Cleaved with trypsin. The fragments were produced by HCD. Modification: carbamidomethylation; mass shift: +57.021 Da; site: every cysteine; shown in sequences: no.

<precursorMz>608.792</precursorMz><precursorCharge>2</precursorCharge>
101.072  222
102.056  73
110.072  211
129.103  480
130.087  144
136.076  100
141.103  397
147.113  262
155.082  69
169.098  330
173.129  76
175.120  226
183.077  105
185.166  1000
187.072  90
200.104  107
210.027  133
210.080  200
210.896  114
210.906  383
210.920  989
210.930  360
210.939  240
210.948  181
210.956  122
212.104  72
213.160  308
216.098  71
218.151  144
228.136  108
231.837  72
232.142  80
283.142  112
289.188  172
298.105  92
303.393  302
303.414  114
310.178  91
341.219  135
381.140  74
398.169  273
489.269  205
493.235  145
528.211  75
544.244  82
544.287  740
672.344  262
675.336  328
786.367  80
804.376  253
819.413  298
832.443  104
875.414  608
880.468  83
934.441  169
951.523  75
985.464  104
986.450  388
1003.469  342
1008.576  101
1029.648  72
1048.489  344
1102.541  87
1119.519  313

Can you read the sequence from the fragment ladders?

Converting the precursor at m/z 608.792 (2+) to neutral mass gives 1215.569 Da.

The y ladder begins at 19.018 (water plus a proton) and is read from the C-terminus:
y1 175.120: +156.102 = R
y2 232.142: +57.022 = G
y? 544.287: +312.145 = a gap, left open
y? 672.344: +128.057 = Q
y? 819.413: +147.069 = F
y? 934.441: +115.028 = D
y? 1048.489: +114.048 = N
y? 1119.519: +71.030 = A
From the last y ion to the intact peptide (MH+): 97.06 = P

b ions: N-terminus first, starting mass one proton (1.007):
b2 169.098: +168.091 = a gap, perhaps A + P
b3 283.142: +114.044 = N
b4 398.169: +115.027 = D

Putting the steps together: PANDFQ<gap 312.145>GR. This is not a full sequence.

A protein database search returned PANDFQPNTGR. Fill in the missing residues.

- PNT: calculated 312.143, observed 312.145
The peptide's calculated mass is 1215.563 Da.

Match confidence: 99%
Assigned peaks: 544.287 (y5) | 141.103 (a2) | 1048.489 (y9) | 169.098 (b2) | 1119.519 (y10) | 819.413 (y7) | 398.169 (b4) | 672.344 (y6) | 175.120 (y1) | 101.072 (Imm-Q) | 934.441 (y8) | 283.142 (b3) | 232.142 (y2) | 528.211 (b5-NH3) | 381.140 (b4-NH3)